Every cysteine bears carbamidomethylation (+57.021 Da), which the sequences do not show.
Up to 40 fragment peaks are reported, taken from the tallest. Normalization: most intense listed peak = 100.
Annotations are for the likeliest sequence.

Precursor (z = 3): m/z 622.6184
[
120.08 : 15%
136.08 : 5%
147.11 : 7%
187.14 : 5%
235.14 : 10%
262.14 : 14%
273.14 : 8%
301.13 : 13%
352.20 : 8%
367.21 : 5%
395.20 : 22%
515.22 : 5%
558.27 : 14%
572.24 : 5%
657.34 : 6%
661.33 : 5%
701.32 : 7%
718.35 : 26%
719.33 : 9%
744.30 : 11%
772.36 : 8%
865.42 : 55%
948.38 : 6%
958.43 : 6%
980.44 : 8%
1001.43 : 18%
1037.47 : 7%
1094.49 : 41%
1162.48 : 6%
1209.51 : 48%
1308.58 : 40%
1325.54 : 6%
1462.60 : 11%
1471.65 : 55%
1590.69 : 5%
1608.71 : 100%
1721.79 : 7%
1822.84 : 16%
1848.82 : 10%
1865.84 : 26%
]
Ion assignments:
147.11 → y1
262.14 → y2
661.33 → y5
718.35 → y6
865.42 → y7
980.44 → y8
1037.47 → y9
1094.49 → y10
1209.51 → y11
1308.58 → y12
1471.65 → y13
1608.71 → y14
1721.79 → y15
395.20 → b3
558.27 → b4
657.34 → b5
772.36 → b6
1001.43 → b9
701.32 → y6-NH3
1590.69 → y14-H2O
367.21 → a3
1865.84 → p
273.14 → int. HY-CO
301.13 → int. HY
515.22 → int. NRED
120.08 → imm F
136.08 → imm Y
Matches:
1) [+43.0058]-TIHYVDGGDFGNREDK (85%)
Error: -0.3 ppm; Explained intensity: 84%; Cleavages seen: 13 of 15; Precursor neutral mass: 1864.833 Da; Residues whose order the peaks leave open: N12-E14

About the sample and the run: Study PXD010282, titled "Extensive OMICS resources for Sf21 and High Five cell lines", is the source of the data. Organisms in this study: Spodoptera frugiperda and Trichoplusia ni. Sample conditions: strain: High Five; material: cells; extract: tryptic peptides, high pH reversed-phase prefractionated; method: MaxQuant Andromeda peak list, HCD FTMS. The proteins underwent trypsin digestion. Note that fragments of known charge are reported as if singly charged.